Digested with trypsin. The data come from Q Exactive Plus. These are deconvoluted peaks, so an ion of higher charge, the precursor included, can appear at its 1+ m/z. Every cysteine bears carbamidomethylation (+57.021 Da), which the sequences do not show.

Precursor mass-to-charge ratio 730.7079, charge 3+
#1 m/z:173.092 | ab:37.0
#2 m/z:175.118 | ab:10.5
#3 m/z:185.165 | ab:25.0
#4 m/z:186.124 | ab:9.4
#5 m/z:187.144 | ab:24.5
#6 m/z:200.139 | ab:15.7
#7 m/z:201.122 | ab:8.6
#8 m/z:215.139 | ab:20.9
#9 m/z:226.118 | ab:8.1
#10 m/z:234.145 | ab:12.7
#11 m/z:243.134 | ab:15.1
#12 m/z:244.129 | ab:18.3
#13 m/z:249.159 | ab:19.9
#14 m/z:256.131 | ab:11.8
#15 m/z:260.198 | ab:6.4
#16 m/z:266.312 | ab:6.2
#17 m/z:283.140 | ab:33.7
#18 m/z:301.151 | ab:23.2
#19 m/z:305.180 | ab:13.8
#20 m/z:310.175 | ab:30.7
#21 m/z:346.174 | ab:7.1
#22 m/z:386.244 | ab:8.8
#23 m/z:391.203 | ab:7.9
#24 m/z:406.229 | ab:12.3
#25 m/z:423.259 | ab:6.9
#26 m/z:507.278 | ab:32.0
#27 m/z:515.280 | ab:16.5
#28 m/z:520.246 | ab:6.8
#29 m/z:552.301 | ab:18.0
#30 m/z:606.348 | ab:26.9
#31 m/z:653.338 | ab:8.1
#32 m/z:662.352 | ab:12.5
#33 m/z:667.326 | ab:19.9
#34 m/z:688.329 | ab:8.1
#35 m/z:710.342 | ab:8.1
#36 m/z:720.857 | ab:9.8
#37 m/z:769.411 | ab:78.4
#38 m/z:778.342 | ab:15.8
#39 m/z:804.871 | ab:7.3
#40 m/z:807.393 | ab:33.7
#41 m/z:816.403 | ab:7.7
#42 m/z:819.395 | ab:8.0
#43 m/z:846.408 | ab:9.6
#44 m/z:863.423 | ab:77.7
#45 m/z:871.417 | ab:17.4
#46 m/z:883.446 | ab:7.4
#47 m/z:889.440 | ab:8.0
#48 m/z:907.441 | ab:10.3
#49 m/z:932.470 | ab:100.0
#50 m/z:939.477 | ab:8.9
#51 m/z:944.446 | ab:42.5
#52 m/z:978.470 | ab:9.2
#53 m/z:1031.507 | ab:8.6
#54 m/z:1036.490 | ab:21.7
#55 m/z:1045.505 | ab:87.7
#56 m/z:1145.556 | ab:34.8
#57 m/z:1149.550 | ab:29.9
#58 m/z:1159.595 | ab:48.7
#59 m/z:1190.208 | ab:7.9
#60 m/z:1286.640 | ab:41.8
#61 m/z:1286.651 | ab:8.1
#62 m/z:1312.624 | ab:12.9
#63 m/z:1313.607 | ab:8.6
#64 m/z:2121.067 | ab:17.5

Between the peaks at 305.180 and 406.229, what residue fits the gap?
Subtraction gives 101.049, which matches the residue mass of threonine (T) (101.048).

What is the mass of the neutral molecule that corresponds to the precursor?
With 1.00728 as the proton mass, (m/z − 1.00728) × 3 = 2189.102 Da.

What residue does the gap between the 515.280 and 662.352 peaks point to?
The gap amounts to 147.072; the matching residue is phenylalanine (F) at residue mass 147.068.

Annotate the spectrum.
b2 186.124
y2 234.145
int NPA 283.140
y3 305.180
y4 406.229
y5 507.278
b5 515.280
y6 606.348
b6 662.352
y7 769.411
b8-NH3 846.408
b8 863.423
y8 932.470
b10 1031.507
b11 1145.556
y10 1159.595

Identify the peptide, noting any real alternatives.
GKITDFSNPANIYYVTTASK (99%)

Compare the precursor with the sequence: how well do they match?
Calculation gives m/z 730.7074, hence an error of +0.6 ppm.

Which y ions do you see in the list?
y2, y3, y4, y5, y6, y7, y8 and y10.